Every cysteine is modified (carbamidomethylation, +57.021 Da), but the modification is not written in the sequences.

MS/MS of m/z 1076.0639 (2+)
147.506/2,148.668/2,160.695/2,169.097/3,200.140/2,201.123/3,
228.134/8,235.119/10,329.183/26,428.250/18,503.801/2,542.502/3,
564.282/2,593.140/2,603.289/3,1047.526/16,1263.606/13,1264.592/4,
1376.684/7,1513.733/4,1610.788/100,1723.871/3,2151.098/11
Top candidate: TVQVIPHITDAVQEW(+31.99)VQR (confidence 0.35)
Annotation: 1047.526 y(8)+, 1263.606 y(10)+, 1376.684 y(11)+, 1513.733 y(12)+, 1610.788 y(13)+, 1723.871 y(14)+, 201.123 b(2)+, 329.183 b(3)+, 428.250 b(4)+, 603.289 y(4)-NH3+, 200.140 internal VQ-CO, 228.134 internal VQ, 235.119 internal PH

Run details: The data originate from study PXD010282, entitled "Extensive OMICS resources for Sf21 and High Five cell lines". The study covers Spodoptera frugiperda and Trichoplusia ni. Digestion was done with trypsin. These are deconvoluted peaks, so an ion of higher charge, the precursor included, can appear at its 1+ m/z.